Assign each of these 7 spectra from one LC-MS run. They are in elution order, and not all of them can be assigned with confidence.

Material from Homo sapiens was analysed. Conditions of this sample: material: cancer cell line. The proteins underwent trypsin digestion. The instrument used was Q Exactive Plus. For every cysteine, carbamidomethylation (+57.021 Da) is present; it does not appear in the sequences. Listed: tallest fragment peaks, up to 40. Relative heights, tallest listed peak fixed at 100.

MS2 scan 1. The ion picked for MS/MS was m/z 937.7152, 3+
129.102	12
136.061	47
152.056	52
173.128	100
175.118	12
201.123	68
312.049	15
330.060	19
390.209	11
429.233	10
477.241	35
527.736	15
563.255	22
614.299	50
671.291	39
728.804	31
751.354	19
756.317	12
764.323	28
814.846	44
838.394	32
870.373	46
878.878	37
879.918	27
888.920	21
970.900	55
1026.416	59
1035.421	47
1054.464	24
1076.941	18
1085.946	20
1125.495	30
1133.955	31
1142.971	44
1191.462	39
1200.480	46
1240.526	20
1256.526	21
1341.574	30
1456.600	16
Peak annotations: a2 (173.128) | b2 (201.123) | y18-H3PO4++ (970.900) | y5 (614.299) | y19-H3PO4++ (1035.421) | y22-H3PO4++ (1200.480) | y21-H3PO4++ (1142.971) | y15++ (814.846) | y12++ (671.291) | y16++ (878.878) | y4 (477.241) | y7 (838.394) | y13++ (728.804) | y12 (1341.574) | y10 (1125.495) | y14++ (764.323) | y9 (1054.464) | y10++ (563.255) | y11 (1240.526) | y20-H3PO4++ (1085.946) | y6 (751.354) | y13 (1456.600) | y9++ (527.736) | y1 (175.118) | y3 (390.209) | b4 (429.233)
First choice: SLLDNTES[+79.9663]DQTADTDASESHHSTNR (confident, 99%)
PTMs: phosphorylation on S8; Intensity explained: 68%; Measured neutral mass: 2810.124 Da; Order not fixed by the main ion series: S1-L2, L3-D4, N5-D9, S17-E18, T23-N24

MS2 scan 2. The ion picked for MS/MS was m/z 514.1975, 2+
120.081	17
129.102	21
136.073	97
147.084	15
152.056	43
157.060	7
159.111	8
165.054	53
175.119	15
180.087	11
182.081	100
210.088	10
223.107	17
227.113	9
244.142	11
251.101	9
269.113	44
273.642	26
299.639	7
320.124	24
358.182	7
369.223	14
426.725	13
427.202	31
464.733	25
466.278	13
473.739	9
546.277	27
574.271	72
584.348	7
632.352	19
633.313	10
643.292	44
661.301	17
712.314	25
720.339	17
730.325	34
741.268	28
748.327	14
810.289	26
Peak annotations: y1 (182.081) | immonium Y (136.073) | b5-H3PO4 (574.271) | y2 (269.113) | b4-H3PO4 (427.202) | b6-H2O (741.268) | b6-H3PO4 (661.301) | immonium F (120.081) | b7-H3PO4 (748.327) | b2 (244.142) | y2-H2O (251.101) | b2-NH3 (227.113) | b3 (358.182)
First choice: SRNS[+79.9663]FSSY (confident, 99%)
PTMs: phosphorylation on S4; Intensity explained: 46%; Measured neutral mass: 1026.380 Da; Order not fixed by the main ion series: S1-R2, S4-S6

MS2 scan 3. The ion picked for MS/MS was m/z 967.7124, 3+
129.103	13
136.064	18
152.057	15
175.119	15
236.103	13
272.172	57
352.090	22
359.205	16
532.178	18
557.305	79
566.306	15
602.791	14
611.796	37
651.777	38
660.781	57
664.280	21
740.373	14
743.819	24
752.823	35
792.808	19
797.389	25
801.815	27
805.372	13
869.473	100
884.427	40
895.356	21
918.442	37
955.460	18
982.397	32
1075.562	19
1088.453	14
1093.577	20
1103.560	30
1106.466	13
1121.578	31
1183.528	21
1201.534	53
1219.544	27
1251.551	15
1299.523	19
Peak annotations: y5 (557.305) | y2 (272.172) | y14-H3PO4++ (660.781) | b12-H3PO4 (1201.534) | y10-H3PO4 (884.427) | y16-H3PO4++ (752.823) | y10 (982.397) | y16++ (801.815) | y9-H3PO4 (797.389) | internal PS[+79.9663]S (352.090) | b6 (664.280) | y9 (895.356) | y16-H2O++ (792.808) | b12 (1299.523) | y11-H3PO4 (955.460) | y3 (359.205) | y13 (1251.551) | b6-H3PO4 (566.306) | y1 (175.119) | b11-H3PO4 (1088.453) | y8-H3PO4 (740.373)
First choice: ATAS[+79.9663]PRPS[+79.9663]SGNIPSS[+79.9663]PTASGGGS[+79.9663]PTSPR (possible, 60%); else ATAS[+79.9663]PRPSSGNIPS[+79.9663]S[+79.9663]PTASGGGS[+79.9663]PTSPR (unlikely, 10%); else ATAS[+79.9663]PRPSS[+79.9663]GNIPS[+79.9663]SPTASGGGS[+79.9663]PTSPR (unlikely, 5%); else ATAS[+79.9663]PRPS[+79.9663]SGNIPS[+79.9663]SPTASGGGS[+79.9663]PTSPR (unlikely, 5%)
Measured neutral mass: 2900.115 Da

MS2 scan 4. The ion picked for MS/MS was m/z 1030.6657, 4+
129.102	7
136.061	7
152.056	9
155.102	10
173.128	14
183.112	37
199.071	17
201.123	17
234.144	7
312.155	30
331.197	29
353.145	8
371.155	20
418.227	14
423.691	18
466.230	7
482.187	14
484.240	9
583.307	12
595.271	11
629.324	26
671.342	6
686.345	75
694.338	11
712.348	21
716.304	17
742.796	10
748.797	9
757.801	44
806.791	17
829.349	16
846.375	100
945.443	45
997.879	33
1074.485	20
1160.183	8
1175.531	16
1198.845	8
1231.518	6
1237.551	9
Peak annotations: y8 (846.375) | y7 (686.345) | y9 (945.443) | b2-H2O (183.112) | b3-H2O (312.155) | y3 (331.197) | y6 (629.324) | y10 (1074.485) | internal SEPG (371.155) | y8++ (423.691) | b2 (201.123) | y11 (1175.531) | y8-NH3 (829.349) | y4 (418.227) | a2 (173.128) | internal PGTDLV (583.307) | b5 (484.240) | b5-H2O (466.230) | y2 (234.144) | y1-H2O (129.102)
First choice: LSEPGTDLVEPS[+79.9663]PKHT[+79.9663]PNTS[+79.9663]DNEGSDTEVCGPNSPSK (unlikely, 10%); else LSEPGTDLVEPS[+79.9663]PKHT[+79.9663]PNTSDNEGS[+79.9663]DTEVCGPNSPSK (unlikely, 10%); else LSEPGT[+79.9663]DLVEPS[+79.9663]PKHT[+79.9663]PNTSDNEGSDTEVCGPNSPSK (unlikely, 10%); else LS[+79.9663]EPGTDLVEPS[+79.9663]PKHT[+79.9663]PNTSDNEGSDTEVCGPNSPSK (unlikely, 5%)
Measured neutral mass: 4118.634 Da

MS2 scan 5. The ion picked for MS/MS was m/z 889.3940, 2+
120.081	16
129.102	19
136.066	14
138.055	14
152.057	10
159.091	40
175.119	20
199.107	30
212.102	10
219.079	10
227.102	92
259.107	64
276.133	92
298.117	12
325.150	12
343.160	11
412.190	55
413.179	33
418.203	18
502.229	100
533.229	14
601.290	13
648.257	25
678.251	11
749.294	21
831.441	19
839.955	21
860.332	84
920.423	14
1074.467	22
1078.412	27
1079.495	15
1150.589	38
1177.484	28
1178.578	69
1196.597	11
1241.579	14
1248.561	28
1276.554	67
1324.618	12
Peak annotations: y4 (502.229) | internal PE (227.102) | y2 (276.133) | b12-H3PO4 (1178.578) | b12 (1276.554) | b4-H3PO4 (412.190) | immonium W (159.091) | internal PEW (413.179) | internal PE-CO (199.107) | b11 (1177.484) | a12 (1248.561) | b10 (1078.412) | b7 (749.294) | b11-H3PO4 (1079.495) | y5 (601.290) | internal AAAE (343.160) | b6 (678.251)
First choice: DRAS[+79.9663]PAAAEEVVPEWA (probable, 90%)
PTMs: phosphorylation on S4; Intensity explained: 60%; Measured neutral mass: 1776.773 Da; Order not fixed by the main ion series: D1-A6, A8-E10, P13-E14, W15-A16

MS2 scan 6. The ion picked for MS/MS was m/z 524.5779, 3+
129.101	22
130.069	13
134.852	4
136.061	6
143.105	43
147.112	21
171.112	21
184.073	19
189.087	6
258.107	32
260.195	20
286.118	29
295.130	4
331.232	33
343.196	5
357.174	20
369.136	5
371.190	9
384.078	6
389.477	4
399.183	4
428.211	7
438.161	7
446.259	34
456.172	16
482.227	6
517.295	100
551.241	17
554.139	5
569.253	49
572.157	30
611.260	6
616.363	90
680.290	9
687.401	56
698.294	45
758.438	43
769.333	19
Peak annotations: y5 (517.295) | y6 (616.363) | y7 (687.401) | y8 (758.438) | y4 (446.259) | y3 (331.232) | b3-H3PO4 (258.107) | b5 (572.157) | y1-H2O (129.101) | internal AV (171.112) | y1 (147.112) | y2 (260.195) | internal AVAD (357.174) | internal EAAV (371.190) | internal S[+79.9663]TD (384.078) | b2 (189.087)
First choice: STS[+79.9663]TDLEAAVADALK (likely, 70%); else S[+79.9663]TSTDLEAAVADALK (unlikely, 10%); else ST[+79.9663]STDLEAAVADALK (unlikely, 5%); else STST[+79.9663]DLEAAVADALK (unlikely, 5%)
Measured neutral mass: 1570.712 Da

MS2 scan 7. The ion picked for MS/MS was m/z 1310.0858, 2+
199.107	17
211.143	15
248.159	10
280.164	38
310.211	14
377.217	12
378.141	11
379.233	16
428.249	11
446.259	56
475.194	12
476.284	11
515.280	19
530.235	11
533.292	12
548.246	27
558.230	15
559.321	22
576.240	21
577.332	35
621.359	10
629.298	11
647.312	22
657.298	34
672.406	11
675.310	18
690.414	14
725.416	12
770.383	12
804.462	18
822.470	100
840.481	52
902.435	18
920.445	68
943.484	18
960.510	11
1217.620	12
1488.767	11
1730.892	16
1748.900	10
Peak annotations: y8-H3PO4 (822.470) | y8 (920.445) | y4 (446.259) | b6-H3PO4 (577.332) | b6-H2O (657.298) | a5 (548.246) | a6 (647.312) | b5 (576.240) | y5-H3PO4 (515.280) | b6 (675.310) | y8-H2O (902.435) | b2 (199.107) | internal PL (211.143) | b5-H2O (558.230) | internal PLV (310.211) | b7-H3PO4 (690.414) | b7-H2O (770.383) | y7-H3PO4 (725.416) | internal PS[+79.9663]PL (475.194) | y4-H2O (428.249) | internal S[+79.9663]PL (378.141) | y2 (248.159)
First choice: TPS[+79.9663]PLVLEGTIEQSS[+79.9663]PPLS[+79.9663]PTTK (likely, 65%); else TPS[+79.9663]PLVLEGT[+79.9663]IEQSSPPLS[+79.9663]PTTK (unlikely, 10%); else TPS[+79.9663]PLVLEGTIEQS[+79.9663]SPPLS[+79.9663]PTTK (unlikely, 10%)
Measured neutral mass: 2618.157 Da